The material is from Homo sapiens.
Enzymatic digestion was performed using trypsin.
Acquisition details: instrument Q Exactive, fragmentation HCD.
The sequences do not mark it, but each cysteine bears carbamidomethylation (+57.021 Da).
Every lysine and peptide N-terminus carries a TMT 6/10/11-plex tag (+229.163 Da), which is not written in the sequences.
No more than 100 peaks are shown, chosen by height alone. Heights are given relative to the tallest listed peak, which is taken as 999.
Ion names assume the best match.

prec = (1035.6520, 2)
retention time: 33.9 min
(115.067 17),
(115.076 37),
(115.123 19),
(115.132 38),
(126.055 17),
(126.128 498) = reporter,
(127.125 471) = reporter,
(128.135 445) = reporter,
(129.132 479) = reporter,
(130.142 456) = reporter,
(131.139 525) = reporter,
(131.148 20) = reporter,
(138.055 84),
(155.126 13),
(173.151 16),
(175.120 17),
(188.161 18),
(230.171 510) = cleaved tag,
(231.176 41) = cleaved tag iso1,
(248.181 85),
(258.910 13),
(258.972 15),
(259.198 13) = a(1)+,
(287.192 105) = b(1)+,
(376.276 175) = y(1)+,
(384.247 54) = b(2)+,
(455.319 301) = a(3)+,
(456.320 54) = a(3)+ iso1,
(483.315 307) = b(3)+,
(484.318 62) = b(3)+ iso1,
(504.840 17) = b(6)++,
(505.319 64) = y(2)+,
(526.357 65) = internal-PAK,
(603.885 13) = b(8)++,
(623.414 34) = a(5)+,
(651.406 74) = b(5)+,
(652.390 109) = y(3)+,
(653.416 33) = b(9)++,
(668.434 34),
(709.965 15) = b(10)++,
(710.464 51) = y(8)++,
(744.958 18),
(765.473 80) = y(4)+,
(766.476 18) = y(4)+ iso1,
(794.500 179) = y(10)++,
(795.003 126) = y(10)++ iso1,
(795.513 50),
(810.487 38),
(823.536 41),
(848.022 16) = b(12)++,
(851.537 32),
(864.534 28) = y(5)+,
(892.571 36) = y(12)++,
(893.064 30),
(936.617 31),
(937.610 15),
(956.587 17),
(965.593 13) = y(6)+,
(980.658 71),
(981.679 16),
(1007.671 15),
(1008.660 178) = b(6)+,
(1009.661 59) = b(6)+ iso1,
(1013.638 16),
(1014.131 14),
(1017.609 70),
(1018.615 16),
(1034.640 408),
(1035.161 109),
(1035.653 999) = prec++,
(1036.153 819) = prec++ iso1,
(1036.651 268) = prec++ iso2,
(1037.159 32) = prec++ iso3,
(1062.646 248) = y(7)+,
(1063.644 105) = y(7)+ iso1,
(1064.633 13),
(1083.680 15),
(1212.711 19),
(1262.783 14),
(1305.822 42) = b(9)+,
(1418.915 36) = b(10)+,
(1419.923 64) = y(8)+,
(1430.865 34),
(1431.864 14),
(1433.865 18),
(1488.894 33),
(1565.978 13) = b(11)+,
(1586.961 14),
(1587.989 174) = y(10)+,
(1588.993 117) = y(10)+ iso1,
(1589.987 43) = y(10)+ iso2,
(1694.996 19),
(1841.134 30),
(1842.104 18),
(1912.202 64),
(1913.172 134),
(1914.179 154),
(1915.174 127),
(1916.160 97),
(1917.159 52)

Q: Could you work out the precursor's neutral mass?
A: M = (m/z − 1.00728) × 2 = 2069.289 Da.

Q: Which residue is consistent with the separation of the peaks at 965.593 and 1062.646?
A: The separation is 97.053, consistent with proline (P) at residue mass 97.053.

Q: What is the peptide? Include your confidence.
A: GPVPAKPTVLFEK
Chance of being right: 0.99